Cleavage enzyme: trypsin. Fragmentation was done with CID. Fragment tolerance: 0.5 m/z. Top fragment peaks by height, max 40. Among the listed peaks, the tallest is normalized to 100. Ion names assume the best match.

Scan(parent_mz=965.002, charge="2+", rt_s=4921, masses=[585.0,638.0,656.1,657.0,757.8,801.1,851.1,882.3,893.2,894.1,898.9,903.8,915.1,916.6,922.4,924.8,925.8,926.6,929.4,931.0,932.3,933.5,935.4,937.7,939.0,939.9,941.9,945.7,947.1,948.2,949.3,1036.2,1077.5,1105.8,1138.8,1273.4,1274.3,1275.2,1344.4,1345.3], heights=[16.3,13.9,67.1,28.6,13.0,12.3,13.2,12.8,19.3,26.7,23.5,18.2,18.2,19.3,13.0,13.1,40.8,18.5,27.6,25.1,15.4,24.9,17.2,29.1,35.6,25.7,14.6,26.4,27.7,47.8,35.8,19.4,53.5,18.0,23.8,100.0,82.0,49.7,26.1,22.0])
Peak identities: 585.0 [b6] | 638.0 [b7-H2O] | 656.1 [b7] | 657.0 [b7 isotope] | 893.2 [y7] | 929.4 [y17^2+] | 1036.2 [b11] | 1273.4 [y11] | 1274.3 [y11 isotope] | 1344.4 [y12] | 1345.3 [y12 isotope]
Proposed sequence: ALEEAAAPLVAFLQNEDK
Probability: 60%
Observed mass: 1927.989 Da